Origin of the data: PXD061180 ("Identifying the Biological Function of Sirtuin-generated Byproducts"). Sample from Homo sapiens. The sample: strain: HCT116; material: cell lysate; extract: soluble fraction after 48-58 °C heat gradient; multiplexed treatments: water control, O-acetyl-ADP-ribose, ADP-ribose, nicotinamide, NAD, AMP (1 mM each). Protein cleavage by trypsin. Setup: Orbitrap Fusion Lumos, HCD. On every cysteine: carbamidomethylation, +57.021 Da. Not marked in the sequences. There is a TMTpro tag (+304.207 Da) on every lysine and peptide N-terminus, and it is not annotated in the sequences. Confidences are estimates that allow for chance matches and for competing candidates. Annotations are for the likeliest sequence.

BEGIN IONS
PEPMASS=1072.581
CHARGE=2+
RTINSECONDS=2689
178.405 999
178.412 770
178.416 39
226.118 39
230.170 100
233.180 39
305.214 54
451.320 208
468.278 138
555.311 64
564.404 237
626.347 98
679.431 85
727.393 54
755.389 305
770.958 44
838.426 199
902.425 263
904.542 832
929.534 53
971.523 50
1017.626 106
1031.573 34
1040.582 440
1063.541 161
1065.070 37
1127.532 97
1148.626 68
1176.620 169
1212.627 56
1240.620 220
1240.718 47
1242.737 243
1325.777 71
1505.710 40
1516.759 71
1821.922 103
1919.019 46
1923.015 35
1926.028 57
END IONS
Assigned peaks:
* 451.320 = y1 +K
* 564.404 = y2 +L
* 679.431 = y3 +D
* 904.542 = y5 +PQ
* 1017.626 = y6 +L
* 1242.737 = y8 +PQ
* 468.278 = b1 +Y
* 555.311 = b2 +S
* 626.347 = b3 +A
* 755.389 = b4 +E
* 902.425 = b5 +M[Oxidation]
* 1127.532 = b7 +PQ
* 1240.620 = b8 +L
* 1325.777 = y9-CH4SO
* 838.426 = b5-CH4SO
* 1063.541 = b7-CH4SO
* 1176.620 = b8-CH4SO
* 1516.759 = b11-CH4SO
* 727.393 = a4
* 1212.627 = a8
* 1040.582 = precursor-CH4SO++
* 226.118 = internal PQ
* 305.214 = cleaved tag
Match: YSAEM[Oxidation]PQLPQDLK
Probability: 99%
Molecular formula: C83[13C]14H156N18[15N]4O29S
Calculated monoisotopic mass: 2143.1480 Da
Share of listed intensity explained: 62%
Bond coverage: 10 of 12
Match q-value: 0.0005
Source protein: DNA polymerase alpha catalytic subunit (POLA1, P09884)
Position in protein: 457-469
Order not fixed by the main ion series: P6-Q7, P9-Q10